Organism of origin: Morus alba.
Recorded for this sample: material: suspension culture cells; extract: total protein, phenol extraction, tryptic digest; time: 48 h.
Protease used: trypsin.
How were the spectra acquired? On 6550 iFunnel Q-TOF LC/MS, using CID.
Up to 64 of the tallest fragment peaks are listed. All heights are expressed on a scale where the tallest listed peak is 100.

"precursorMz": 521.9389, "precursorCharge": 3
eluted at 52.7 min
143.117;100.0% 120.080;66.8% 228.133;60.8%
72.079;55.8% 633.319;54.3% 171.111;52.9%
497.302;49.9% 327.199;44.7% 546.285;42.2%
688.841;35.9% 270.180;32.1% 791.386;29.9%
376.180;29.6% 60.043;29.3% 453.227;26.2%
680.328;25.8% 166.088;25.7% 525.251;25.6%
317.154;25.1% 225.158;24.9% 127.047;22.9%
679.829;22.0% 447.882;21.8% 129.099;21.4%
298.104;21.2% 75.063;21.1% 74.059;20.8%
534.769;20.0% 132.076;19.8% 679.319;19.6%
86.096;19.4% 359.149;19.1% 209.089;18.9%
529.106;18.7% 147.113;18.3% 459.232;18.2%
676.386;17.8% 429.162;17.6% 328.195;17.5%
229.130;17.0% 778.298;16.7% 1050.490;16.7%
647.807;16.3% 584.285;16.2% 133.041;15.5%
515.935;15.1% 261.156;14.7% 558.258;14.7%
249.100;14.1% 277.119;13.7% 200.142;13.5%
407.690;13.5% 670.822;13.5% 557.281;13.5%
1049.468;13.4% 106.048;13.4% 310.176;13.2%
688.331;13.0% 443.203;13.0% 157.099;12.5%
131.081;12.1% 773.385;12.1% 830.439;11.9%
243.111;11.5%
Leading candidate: AVVQVFEGTSGIDNK
Match confidence: 0.99
Mods: none
Calculated monoisotopic mass: 1562.7940 Da
Cleavages seen: 10 of 14
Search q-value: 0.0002
Measured neutral mass: 1562.795 Da
Order not shown by the fragments: A1-V2, Q4-V5, F6-E7, G11-I12
Labelled peaks:
147.11  y1 +K
74.06  y1^2+
261.16  y2 +N
131.08  y2^2+
376.18  y3 +D
546.29  y5 +GI
633.32  y6 +S
791.39  y8 +GT
647.81  y12^2+
171.11  b2 +AV
270.18  b3 +V
497.30  b5 +QV
830.44  b8 +FEG
773.39  y8-H2O
525.25  y10-H2O^2+
688.84  y13-NH3^2+
143.12  a2
515.94  prec-H2O^3+
228.13  internal-VQ
277.12  internal-FE
327.20  internal-VVQ
60.04  imm(S)
72.08  imm(V)
86.10  imm(L/I)
120.08  imm(F)